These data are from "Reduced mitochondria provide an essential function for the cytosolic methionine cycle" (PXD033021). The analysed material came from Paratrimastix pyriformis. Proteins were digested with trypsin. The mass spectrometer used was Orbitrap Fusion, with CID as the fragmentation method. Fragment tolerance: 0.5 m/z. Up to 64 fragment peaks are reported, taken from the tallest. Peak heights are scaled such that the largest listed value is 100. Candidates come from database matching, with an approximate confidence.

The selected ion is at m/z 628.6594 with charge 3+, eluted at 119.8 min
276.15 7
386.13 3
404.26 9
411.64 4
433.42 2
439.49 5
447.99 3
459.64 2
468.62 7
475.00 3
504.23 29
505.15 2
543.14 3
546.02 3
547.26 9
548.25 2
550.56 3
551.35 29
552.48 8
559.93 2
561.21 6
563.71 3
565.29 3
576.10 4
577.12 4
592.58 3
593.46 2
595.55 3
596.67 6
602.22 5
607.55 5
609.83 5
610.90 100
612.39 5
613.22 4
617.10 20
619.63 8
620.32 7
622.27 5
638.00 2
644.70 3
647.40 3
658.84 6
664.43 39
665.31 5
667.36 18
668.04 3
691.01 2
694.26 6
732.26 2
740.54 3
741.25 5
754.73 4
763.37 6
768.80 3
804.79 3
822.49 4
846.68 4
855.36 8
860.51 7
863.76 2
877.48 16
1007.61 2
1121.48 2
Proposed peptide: [TMT6plex]-EGMFQNANVLFQTR (secure, 99%)
Mods: a TMT 6/10/11-plex tag on the N-terminus; Molecular formula: C80[13C]4H131N22[15N]O24S; Intensity explained: 60%; Source protein: Structural maintenance of chromosomes protein (PAPYR_5151, A0ABQ8UIM5); Residues: 1337-1350; Precursor neutral mass: 1882.956 Da; Residues whose order the peaks leave open: E1-M3, N6-A7
Ion assignments: 276.15 (y2), 404.26 (y3), 551.35 (y4), 664.43 (y5), 877.48 (y7), 547.26 (b3), 694.26 (b4), 822.49 (b5), 1007.61 (b7), 504.23 (b7^2), 1121.48 (b8), 610.90 (b9^2), 667.36 (b10^2), 855.36 (b13^2), 548.25 (b3 13C), 552.48 (y4 13C), 665.31 (y5 13C)